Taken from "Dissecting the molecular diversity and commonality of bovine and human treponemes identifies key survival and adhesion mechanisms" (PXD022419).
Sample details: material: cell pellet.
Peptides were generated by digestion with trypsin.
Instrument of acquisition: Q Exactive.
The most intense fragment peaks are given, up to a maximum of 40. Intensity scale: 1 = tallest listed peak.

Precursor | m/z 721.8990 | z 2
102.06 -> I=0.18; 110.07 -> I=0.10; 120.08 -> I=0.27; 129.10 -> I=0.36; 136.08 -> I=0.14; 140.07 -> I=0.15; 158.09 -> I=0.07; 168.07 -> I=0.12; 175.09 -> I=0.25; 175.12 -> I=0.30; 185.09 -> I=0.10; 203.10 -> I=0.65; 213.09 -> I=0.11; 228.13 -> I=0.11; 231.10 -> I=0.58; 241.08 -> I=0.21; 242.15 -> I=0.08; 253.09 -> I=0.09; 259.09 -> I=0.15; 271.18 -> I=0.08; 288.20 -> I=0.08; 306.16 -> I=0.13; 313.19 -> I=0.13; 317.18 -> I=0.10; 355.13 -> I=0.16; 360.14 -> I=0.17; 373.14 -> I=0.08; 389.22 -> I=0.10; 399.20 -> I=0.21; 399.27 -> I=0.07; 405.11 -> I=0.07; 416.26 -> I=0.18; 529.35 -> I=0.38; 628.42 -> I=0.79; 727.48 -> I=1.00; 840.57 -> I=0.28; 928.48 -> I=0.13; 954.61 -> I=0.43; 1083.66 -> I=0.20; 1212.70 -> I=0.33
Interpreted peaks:
| m/z | ion |
|---|---|
| 102.06 | immonium E |
| 158.09 | y1-NH3 |
| 175.12 | y1 |
| 203.10 | a2 |
| 213.09 | b2-H2O |
| 228.13 | internal NL |
| 231.10 | b2 |
| 241.08 | internal EE-H2O |
| 242.15 | internal LQ |
| 259.09 | internal EE |
| 271.18 | y2-NH3 |
| 288.20 | y2 |
| 355.13 | internal EEN-H2O |
| 360.14 | b3 |
| 373.14 | internal EEN |
| 416.26 | y3 |
| 529.35 | y4 |
| 628.42 | y5 |
| 727.48 | y6 |
| 840.57 | y7 |
| 954.61 | y8 |
| 1083.66 | y9 |
| 1212.70 | y10 |
Shortlist:
1. TEEENLVVLQLR | 0.99
Chemical formula: C62H107N17O22
Intensity explained: 72%
Backbone bonds with an ion: 10 of 11
From protein: RNA-binding protein KhpA (khpA, A0A0B7GW64)
Precursor neutral mass: 1441.783 Da
Order not shown by the fragments: T1-E2